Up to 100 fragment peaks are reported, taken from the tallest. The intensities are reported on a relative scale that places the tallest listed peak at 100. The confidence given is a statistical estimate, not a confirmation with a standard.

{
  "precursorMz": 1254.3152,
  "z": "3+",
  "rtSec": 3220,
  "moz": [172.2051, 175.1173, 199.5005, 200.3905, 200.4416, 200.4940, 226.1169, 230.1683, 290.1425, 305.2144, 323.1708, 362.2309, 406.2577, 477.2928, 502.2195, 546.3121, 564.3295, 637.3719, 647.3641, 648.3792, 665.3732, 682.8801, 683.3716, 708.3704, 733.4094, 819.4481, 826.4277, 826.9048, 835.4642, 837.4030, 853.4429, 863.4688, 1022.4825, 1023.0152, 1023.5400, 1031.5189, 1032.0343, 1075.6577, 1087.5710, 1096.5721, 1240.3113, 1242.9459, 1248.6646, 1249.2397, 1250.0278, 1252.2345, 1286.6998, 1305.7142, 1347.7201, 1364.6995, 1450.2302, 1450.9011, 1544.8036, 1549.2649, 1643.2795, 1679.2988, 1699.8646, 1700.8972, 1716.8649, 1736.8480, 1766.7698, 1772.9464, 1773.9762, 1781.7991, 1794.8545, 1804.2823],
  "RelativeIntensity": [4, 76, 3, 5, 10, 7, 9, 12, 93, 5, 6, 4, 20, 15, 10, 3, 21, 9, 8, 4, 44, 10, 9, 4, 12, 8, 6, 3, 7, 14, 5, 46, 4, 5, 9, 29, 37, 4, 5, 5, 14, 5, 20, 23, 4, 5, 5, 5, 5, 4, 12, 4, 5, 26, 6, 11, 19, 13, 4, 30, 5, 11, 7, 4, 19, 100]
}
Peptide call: (tmtpro)-TASTPTPPQTGGGLEPQANGETPQVAVIVRPDDR
Confidence: highly likely
Mods: a TMTpro tag on the N-terminus; Monoisotopic mass: 3759.9352 Da; Precursor error: -3.0 ppm; Intensity explained: 47%; From protein: Eukaryotic translation initiation factor 4 gamma 1 (EIF4G1, Q04637); Position in protein: 202-235; Taxon: Homo sapiens; Measured neutral mass: 3759.924 Da; Residues the ladder does not order: P5-T6, P7-E15, P16-N19, G20-E21, P23-R30, P31-D32
Fragment assignments:
175.1173 y1+
290.1425 y2+
502.2195 y4+
682.8801 y12++
733.4094 y13++
826.4277 y15++
1031.5189 y19++
406.2577 b1+
477.2928 b2+
564.3295 b3+
665.3732 b4+
863.4688 b6+
1699.8646 b15+
853.4429 y7-NH3+
1023.5400 y9-NH3+
1347.7201 y12-NH3+
1023.0152 y19-NH3++
546.3121 b3-H2O+
647.3641 b4-H2O+
226.1169 int(PQ)
323.1708 int(PPQ)

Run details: The study covers Homo sapiens and Bos taurus. Proteolysis: trypsin. Instrument: Orbitrap Ascend; fragmentation: HCD.